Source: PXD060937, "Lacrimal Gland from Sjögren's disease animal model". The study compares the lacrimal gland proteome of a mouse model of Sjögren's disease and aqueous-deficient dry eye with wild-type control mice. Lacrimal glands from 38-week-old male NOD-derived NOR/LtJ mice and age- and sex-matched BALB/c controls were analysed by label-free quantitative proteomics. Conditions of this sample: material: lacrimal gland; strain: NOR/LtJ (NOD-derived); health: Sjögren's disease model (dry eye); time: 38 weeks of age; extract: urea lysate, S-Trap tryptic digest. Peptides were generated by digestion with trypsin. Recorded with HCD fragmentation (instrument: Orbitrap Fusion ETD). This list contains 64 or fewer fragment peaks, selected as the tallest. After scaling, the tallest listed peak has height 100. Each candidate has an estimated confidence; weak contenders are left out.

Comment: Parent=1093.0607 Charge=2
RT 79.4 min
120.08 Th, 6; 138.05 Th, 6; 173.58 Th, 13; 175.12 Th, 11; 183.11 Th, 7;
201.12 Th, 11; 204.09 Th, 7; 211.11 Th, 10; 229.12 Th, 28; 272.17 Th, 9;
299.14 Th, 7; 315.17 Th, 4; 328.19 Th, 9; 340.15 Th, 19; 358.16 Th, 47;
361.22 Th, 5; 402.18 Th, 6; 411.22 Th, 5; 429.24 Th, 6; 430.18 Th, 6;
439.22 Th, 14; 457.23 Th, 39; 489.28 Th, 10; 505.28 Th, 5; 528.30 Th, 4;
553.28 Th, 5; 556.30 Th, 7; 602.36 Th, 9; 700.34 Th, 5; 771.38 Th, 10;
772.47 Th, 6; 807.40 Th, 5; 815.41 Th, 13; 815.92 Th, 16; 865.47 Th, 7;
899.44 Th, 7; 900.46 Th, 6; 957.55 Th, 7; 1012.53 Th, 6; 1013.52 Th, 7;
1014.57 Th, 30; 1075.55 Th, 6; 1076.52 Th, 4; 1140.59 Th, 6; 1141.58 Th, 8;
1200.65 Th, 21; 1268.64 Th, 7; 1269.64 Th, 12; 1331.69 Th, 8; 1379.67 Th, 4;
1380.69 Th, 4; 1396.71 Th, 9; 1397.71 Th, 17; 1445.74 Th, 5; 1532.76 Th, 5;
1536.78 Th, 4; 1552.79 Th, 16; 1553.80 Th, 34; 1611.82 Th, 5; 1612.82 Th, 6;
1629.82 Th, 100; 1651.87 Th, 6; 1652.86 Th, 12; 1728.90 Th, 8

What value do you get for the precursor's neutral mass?
Take the m/z, subtract 1.00728, multiply what remains by 2, and you get 2184.107 Da.

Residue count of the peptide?
The peptide has 21 residues.

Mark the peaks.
[(175.12, "y1 +R"), (361.22, "y3 +SV"), (489.28, "y5 +GA"), (602.36, "y6 +L"), (772.47, "y8 +GL"), (957.55, "y10 +GQ"), (1014.57, "y11 +G"), (1200.65, "y12 +W"), (1331.69, "y13 +M"), (1445.74, "y14 +N"), (1532.76, "y15 +S"), (1629.82, "y16 +P"), (815.41, "y16^2"), (1728.90, "y17 +V"), (229.12, "b2 +EV"), (358.16, "b3 +E"), (457.23, "b4 +V"), (556.30, "b5 +V"), (1611.82, "y16-H2O"), (211.11, "b2-H2O"), (340.15, "b3-H2O"), (439.22, "b4-H2O"), (201.12, "a2"), (429.24, "a4"), (528.30, "a5"), (299.14, "PSN internal"), (315.17, "GASV internal"), (328.19, "VEV internal"), (430.18, "PSNM internal"), (815.92, "y16^2 iso1"), (1612.82, "y16-H2O iso1")]

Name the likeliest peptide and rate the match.
  EVEVVPSNMWGGQGLLGASVR (secure, 99%)
Further peaks fit a co-eluting peptide: FANSLVGVQQQLQAFNTYR, 2+, precursor 1092.56. Ions: y4 553.28, y5 700.34, y6 771.38, y7 899.44, y9 1140.59, y10 1268.64, y11 1396.71, y13 1552.79, y14 1651.87